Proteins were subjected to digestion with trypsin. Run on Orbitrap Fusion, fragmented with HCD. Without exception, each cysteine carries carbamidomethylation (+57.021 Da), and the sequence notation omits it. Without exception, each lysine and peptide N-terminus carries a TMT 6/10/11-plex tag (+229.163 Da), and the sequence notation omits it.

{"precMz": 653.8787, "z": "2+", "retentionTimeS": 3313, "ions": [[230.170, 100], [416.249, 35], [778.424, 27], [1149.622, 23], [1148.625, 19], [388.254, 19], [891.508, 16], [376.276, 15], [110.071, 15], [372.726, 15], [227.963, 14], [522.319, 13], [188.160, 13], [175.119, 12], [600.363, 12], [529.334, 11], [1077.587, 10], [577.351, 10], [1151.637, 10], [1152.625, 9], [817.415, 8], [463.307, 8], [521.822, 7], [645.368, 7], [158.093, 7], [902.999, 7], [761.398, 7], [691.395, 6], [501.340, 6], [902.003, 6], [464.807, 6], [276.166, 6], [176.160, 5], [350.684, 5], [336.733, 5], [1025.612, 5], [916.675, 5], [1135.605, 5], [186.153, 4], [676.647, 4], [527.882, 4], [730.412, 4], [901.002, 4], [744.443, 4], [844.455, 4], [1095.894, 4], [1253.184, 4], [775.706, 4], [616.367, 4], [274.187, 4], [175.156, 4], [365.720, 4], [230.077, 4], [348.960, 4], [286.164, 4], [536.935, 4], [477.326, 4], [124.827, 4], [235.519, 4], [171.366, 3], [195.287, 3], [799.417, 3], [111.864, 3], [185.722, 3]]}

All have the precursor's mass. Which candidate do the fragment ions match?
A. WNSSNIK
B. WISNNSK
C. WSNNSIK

It's B: WISNNSK. b and y ions matched in the spectrum: 3 for A, 11 for B and 3 for C.

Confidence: confident, 99%
Peak annotations:
  376.276 y1
  463.307 y2
  577.351 y3
  691.395 y4
  778.424 y5
  891.508 y6
  416.249 b1
  529.334 b2
  616.367 b3
  730.412 b4
  844.455 b5
  761.398 y5-NH3
  388.254 a1
  501.340 a2
  645.368 parent-NH3(2+)
  230.170 intact tag